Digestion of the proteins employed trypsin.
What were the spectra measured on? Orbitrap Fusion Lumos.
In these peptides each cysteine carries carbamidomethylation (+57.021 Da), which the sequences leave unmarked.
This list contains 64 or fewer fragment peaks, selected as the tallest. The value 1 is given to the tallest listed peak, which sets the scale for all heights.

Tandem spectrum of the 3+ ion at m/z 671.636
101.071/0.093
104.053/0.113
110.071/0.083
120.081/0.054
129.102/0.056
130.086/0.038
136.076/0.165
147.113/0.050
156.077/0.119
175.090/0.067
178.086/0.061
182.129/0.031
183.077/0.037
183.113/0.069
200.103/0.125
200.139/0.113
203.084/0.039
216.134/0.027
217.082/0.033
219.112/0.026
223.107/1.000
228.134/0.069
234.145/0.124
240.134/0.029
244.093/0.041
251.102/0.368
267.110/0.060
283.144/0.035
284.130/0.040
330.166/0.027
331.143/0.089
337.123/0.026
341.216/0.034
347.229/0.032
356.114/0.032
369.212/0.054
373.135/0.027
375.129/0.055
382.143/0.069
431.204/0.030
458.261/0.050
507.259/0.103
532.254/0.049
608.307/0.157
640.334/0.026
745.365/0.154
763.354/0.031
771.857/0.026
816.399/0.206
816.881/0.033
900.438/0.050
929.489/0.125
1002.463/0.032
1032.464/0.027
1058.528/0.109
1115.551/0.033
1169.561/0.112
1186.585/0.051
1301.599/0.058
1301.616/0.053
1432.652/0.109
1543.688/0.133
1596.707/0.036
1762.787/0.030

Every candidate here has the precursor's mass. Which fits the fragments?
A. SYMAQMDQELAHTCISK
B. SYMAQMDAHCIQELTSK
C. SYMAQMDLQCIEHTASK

A fits best.

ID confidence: 0.99
Peak assignments:
y(1)+	147.113
y(2)+	234.145
y(3)+	347.229
y(4)+	507.259
y(5)+	608.307
y(6)+	745.365
y(7)+	816.399
y(8)+	929.489
y(9)+	1058.528
y(10)+	1186.585
y(11)+	1301.616
y(12)+	1432.652
y(15)+	1762.787
b(2)+	251.102
b(3)+	382.143
y(1)-H2O+	129.102
y(1)-NH3+	130.086
y(2)-H2O+	216.134
y(10)-NH3+	1169.561
y(13)-NH3+	1543.688
y(13)-H2O++	771.857
a(2)+	223.107
internal-MA-CO	175.090
internal-AQ	200.103
internal-MA	203.084
internal-DQ	244.093
internal-MAQ	331.143
internal-DQE	373.135
Q immonium	101.071
M immonium	104.053
H immonium	110.071
Y immonium	136.076